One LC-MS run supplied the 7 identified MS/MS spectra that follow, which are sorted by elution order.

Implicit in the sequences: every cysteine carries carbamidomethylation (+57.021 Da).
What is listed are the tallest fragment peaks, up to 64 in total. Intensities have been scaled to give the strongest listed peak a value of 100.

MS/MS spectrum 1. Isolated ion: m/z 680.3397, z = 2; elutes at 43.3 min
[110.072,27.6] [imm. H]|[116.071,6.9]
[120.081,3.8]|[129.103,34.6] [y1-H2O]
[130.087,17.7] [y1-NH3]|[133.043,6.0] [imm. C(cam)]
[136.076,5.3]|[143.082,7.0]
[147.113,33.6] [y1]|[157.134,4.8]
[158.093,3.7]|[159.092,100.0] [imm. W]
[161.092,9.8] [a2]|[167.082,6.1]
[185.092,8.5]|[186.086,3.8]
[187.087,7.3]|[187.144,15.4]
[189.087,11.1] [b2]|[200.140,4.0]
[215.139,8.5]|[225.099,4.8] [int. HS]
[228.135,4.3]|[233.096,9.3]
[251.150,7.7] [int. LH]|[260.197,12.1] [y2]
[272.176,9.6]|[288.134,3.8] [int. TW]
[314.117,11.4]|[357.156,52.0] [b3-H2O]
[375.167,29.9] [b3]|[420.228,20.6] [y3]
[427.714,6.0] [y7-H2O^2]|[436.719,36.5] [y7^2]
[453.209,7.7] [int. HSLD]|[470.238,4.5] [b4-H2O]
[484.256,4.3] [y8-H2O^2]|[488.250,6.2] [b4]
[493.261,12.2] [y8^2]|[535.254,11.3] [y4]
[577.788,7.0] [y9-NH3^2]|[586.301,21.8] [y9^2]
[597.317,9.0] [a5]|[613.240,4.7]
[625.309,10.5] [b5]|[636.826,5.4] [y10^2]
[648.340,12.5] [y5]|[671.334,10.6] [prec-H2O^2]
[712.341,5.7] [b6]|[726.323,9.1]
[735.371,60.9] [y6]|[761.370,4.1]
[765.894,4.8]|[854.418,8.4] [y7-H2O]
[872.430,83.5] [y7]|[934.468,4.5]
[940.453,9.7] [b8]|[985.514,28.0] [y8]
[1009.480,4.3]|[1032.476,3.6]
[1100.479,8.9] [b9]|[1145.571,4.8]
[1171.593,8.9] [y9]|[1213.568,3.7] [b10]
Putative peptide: STWLHSLDCLK (confidence 99%)
PTMs: only the fixed ones
Molecular formula: C60H94N16O18S
Monoisotopic mass: 1358.6653 Da
Protein: NADPH:quinone reductase (GPY51_22880, A0A6L9JQG5)
Protein positions: 220-230
Observed mass: 1358.665 Da

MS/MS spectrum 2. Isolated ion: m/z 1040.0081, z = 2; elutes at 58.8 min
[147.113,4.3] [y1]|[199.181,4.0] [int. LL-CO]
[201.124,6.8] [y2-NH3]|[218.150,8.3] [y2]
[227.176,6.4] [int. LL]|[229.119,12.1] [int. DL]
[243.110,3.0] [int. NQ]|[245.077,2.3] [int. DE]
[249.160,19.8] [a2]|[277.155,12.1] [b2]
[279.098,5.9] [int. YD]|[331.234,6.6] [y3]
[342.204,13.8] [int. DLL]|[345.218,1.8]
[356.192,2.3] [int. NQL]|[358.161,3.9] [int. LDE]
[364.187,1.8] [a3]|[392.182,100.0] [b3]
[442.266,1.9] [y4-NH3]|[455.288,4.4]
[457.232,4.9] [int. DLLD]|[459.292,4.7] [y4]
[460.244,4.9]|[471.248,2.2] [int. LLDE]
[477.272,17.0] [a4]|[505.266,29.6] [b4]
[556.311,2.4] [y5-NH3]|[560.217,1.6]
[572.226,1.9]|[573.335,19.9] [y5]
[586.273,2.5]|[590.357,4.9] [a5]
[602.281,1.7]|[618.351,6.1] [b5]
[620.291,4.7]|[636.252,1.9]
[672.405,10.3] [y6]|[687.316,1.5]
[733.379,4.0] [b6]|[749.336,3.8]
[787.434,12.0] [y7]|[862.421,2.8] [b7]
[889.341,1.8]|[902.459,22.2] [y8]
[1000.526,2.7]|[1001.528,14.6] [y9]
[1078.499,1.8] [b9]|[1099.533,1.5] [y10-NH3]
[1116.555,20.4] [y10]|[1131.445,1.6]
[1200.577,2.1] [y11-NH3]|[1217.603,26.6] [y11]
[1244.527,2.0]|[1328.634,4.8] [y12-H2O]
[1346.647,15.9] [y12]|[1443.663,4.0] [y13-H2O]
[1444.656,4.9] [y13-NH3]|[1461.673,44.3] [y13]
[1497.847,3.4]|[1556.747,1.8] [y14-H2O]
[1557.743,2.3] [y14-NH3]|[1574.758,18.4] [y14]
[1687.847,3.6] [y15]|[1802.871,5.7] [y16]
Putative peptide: IYDLLDETDVDDVNQLAK (confidence 99%)
PTMs: none
Molecular formula: C90H143N21O35
Monoisotopic mass: 2078.0055 Da
Protein: Phosphoenolpyruvate synthase (ppsA, A0A6L9JID2)
Protein positions: 70-87
Observed mass: 2078.002 Da

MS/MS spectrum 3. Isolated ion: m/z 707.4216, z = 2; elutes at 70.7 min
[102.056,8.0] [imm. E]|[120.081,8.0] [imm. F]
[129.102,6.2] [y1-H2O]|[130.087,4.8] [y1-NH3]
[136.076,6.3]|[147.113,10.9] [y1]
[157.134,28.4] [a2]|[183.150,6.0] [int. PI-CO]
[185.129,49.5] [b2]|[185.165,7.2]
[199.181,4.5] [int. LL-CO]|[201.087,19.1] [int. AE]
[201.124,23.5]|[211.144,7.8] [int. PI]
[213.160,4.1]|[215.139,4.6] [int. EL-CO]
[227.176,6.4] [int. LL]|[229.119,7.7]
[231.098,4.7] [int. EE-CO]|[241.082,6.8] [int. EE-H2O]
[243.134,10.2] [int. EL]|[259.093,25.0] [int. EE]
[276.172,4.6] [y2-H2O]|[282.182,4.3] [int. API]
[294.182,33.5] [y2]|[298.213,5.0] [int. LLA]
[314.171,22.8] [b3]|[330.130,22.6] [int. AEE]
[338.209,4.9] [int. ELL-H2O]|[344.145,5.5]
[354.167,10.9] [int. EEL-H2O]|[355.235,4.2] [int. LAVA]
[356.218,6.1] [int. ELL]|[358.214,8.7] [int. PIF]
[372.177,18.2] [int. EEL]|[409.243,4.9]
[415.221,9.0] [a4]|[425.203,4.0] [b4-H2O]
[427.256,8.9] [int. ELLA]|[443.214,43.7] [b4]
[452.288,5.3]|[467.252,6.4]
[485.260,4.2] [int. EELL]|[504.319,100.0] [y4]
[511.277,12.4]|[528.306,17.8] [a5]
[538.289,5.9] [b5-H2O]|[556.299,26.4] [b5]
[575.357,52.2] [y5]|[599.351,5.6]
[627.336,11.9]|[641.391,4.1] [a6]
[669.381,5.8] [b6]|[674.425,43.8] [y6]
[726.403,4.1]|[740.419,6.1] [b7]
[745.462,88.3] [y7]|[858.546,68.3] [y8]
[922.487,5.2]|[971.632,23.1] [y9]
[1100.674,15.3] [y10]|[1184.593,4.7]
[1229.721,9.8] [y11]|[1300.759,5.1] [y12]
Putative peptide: LAEELLAVAPIFK (confidence 99%)
PTMs: none
Molecular formula: C68H112N14O18
Monoisotopic mass: 1412.8279 Da
Protein: Stringent starvation protein A (sspA, A0A6L9JJN5)
Protein positions: 132-144
Observed mass: 1412.829 Da

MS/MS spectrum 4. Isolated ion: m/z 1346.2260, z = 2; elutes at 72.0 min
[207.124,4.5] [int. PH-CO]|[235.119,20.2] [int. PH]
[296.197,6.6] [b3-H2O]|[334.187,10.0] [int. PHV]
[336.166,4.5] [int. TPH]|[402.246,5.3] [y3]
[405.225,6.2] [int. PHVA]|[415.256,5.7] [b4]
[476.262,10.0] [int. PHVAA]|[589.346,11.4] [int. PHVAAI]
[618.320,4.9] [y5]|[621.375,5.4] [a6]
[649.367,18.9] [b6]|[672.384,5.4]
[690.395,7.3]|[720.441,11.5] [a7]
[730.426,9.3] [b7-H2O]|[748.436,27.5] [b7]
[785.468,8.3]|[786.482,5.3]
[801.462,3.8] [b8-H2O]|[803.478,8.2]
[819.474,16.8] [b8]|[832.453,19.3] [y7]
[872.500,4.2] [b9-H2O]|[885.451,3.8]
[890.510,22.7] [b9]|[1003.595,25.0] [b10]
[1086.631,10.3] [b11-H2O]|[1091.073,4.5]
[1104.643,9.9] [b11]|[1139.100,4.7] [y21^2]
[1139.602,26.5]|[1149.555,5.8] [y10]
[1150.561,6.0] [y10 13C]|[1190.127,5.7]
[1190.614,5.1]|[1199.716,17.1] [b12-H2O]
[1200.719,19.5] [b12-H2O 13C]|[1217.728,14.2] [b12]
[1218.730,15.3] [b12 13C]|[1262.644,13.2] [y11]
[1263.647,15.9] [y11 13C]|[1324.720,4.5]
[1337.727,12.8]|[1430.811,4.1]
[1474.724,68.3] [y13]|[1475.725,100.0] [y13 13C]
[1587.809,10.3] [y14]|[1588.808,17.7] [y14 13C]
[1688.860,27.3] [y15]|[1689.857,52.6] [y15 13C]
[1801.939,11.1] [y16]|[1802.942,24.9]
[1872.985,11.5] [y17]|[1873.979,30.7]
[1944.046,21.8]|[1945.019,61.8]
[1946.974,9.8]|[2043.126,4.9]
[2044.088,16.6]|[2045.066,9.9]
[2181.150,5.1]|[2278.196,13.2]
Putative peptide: ITVTPHVAAITIPDIAMDTISENIR (confidence 99%)
PTMs: none
Molecular formula: C118H199N31O38S
Monoisotopic mass: 2690.4313 Da
Protein: Glyoxylate/hydroxypyruvate reductase A (ghrA, Q7N571)
Protein positions: 271-295
Observed mass: 2690.437 Da

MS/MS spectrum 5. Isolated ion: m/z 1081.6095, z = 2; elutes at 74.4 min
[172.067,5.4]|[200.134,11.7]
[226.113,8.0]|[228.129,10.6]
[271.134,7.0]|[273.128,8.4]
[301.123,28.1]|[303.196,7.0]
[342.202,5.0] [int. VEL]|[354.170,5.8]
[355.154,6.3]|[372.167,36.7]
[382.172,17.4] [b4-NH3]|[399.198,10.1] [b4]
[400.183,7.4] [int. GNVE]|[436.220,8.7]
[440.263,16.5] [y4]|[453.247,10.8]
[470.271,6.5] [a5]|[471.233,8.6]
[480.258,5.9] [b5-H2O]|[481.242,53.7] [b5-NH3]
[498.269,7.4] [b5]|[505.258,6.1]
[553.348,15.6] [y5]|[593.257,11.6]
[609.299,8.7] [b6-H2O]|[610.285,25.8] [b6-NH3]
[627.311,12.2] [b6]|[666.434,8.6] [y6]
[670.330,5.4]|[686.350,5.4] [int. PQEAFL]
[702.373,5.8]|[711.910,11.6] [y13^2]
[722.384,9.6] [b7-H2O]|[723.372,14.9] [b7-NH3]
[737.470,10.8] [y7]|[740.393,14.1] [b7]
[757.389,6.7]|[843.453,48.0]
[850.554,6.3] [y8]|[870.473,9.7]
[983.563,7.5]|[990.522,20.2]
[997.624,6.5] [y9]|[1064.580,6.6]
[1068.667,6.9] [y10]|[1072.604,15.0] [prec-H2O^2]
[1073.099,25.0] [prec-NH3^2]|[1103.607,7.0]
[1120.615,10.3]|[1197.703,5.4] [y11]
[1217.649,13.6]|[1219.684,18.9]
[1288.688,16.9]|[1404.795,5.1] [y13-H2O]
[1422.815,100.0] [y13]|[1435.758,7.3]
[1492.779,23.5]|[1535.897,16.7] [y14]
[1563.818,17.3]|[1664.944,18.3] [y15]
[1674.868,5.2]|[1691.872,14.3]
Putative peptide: QVGNVELPQEAFLAILHVGK (confidence 90%)
PTMs: none
Molecular formula: C99H160N26O28
Monoisotopic mass: 2161.1895 Da
Protein: Elongation factor 4 (lepA, Q7N1X3)
Protein positions: 577-596
Observed mass: 2161.204 Da
Another precursor seems to contribute: NWAVQAGFANLFPLQACVR/2 at m/z 1081.55, with b3 = 372.17 | b4 = 471.23 | y4 = 505.26 | b6 = 670.33 | y7 = 843.45 | y8 = 990.52 | y9 = 1103.61 | y10 = 1217.65 | y11 = 1288.69 | y12 = 1435.76 | y13 = 1492.78 | y14 = 1563.82 | y15 = 1691.87

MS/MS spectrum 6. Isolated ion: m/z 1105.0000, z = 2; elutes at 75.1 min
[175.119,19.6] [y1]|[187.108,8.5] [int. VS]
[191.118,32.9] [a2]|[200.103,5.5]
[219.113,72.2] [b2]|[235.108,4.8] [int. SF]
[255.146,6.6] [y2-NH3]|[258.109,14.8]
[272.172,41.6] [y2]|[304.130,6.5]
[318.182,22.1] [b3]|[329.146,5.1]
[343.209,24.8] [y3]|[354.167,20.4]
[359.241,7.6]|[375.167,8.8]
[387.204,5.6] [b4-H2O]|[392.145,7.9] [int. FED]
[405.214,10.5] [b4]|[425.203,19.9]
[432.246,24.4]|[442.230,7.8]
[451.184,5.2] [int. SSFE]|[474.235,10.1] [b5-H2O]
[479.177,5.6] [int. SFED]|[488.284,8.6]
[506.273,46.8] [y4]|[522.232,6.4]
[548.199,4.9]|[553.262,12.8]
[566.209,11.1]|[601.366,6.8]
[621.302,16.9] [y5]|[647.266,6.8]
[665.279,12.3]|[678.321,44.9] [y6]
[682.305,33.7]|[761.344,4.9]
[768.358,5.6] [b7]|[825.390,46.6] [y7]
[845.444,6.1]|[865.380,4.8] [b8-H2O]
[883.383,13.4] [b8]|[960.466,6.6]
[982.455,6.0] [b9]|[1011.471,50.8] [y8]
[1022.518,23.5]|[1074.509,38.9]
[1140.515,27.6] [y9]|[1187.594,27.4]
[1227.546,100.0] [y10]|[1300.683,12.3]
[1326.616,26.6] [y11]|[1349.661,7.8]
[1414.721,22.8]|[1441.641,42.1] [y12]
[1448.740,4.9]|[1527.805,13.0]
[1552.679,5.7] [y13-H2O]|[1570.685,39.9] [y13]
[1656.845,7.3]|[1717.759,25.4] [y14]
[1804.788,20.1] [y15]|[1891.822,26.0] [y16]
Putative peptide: AFVSSFEDVSEWFGDYAPR (confidence 99%)
PTMs: none
Molecular formula: C103H137N23O32
Monoisotopic mass: 2207.9800 Da
Protein: T-protein (tyrA, A0A6L9JUD2)
Protein positions: 338-356
Observed mass: 2207.985 Da

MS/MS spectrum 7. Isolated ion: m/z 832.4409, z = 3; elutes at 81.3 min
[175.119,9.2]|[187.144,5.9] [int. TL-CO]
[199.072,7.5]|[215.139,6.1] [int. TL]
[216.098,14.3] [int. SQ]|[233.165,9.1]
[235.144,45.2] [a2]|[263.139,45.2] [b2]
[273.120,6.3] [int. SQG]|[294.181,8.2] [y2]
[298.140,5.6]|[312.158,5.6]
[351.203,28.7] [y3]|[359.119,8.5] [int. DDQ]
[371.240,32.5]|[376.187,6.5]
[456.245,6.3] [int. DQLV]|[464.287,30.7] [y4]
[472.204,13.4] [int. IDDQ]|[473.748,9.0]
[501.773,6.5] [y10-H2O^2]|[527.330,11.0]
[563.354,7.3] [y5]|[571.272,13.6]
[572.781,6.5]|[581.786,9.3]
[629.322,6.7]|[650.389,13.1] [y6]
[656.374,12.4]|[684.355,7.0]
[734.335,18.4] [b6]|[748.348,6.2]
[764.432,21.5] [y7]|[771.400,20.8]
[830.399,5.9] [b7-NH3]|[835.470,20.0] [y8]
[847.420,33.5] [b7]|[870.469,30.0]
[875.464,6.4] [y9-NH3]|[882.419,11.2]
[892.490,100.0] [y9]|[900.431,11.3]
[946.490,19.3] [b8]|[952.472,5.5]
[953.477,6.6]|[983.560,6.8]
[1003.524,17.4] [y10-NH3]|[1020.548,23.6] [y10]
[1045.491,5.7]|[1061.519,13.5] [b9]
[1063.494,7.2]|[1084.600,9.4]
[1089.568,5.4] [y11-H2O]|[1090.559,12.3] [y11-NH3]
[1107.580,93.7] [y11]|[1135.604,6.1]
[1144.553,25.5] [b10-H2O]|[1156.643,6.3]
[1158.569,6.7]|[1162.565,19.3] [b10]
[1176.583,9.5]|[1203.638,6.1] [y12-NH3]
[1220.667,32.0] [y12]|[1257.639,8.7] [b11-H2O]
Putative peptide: VYIDDQLVDTLISQGANSVLGFK (confidence 99%)
PTMs: none
Molecular formula: C112H179N27O37
Monoisotopic mass: 2494.2955 Da
Protein: Photopexin B (GPY51_19810, A0A6L9JTL4)
Protein positions: 258-280
Observed mass: 2494.301 Da

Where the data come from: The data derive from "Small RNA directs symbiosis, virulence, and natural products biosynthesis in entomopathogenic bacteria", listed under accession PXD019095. The sample under study is from Photorhabdus laumondii. The digestion used trypsin. Tandem mass spectra were obtained on Q Exactive.